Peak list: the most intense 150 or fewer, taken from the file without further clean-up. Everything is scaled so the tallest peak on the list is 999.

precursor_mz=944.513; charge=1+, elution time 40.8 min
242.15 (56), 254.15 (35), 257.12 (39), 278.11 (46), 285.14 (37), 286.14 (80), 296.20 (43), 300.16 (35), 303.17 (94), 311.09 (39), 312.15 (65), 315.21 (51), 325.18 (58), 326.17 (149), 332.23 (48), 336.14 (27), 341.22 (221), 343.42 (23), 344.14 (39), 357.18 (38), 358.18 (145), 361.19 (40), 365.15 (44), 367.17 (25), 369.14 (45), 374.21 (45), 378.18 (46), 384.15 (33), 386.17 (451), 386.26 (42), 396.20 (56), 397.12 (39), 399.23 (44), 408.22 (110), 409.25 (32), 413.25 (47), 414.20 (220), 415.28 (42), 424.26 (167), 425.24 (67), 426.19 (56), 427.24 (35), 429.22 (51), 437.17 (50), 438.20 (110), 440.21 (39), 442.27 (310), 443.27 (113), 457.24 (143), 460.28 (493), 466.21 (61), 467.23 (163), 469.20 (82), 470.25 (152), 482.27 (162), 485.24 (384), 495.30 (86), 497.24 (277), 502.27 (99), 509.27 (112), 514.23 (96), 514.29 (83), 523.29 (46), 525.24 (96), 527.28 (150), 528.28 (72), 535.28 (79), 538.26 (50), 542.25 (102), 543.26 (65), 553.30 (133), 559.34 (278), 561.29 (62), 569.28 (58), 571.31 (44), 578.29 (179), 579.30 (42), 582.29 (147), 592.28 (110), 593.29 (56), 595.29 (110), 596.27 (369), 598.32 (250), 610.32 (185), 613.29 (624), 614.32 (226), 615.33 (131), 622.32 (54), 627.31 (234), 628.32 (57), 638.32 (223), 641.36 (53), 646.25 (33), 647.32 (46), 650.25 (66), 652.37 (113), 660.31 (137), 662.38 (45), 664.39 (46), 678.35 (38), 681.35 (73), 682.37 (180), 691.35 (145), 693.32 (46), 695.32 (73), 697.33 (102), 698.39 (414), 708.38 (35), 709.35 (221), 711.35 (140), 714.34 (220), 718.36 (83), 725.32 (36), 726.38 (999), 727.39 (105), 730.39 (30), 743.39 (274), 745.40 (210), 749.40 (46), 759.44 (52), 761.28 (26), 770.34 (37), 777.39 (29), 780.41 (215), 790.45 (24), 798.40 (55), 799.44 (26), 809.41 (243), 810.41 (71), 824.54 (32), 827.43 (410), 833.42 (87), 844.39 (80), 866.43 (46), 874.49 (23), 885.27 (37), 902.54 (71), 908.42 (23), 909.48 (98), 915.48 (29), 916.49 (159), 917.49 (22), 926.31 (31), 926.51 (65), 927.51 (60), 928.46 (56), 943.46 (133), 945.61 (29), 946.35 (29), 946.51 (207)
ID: AQGEVQLTV (0.99)
Mods: none; Chemical formula: C40H69N11O15; Calculated mass: 943.4975 Da; Backbone bonds with an ion: 7 of 8; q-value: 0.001; Neutral mass: 943.506 Da
Peak annotations: b(7) (726.38) | b(6) (613.29) | y(4) (460.28) | b(4) (386.17) | a(7) (698.39) | b(8) (827.43) | b(5) (485.24) | b(6)-NH3 (596.27) | y(4)-H2O (442.27) | y(5) (559.34) | b(8)-H2O (809.41) | b(7)-NH3 (709.35) | internal VQL (341.22) | internal QGEV (414.20) | y(7) (745.40) | b(5)-H2O (467.23) | a(4) (358.18) | a(5) (457.24) | y(4)-NH3 (443.27) | b(6)-H2O (595.29) | b(7) M+1 (727.39) | internal GEV (286.14) | b(8)-H2O M+1 (810.41) | precursor-H2O (926.51) | precursor-H2O M+1 (927.51) | y(3) (332.23) | b(4)-NH3 (369.14) | b(3) (257.12) | internal EVQ (357.18) | b(7)-H2O (708.38) | a(8) (799.44)

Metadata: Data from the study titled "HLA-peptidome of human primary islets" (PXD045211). In terms of species, the sample is from Homo sapiens. The sample: material: pancreatic islets; clinical group: non-diabetic donor; treatment: none (untreated); extract: HLA class I-bound peptides (W6/32 immunoprecipitation). No protease was used to prepare these peptides. Instrument used: timsTOF SCP.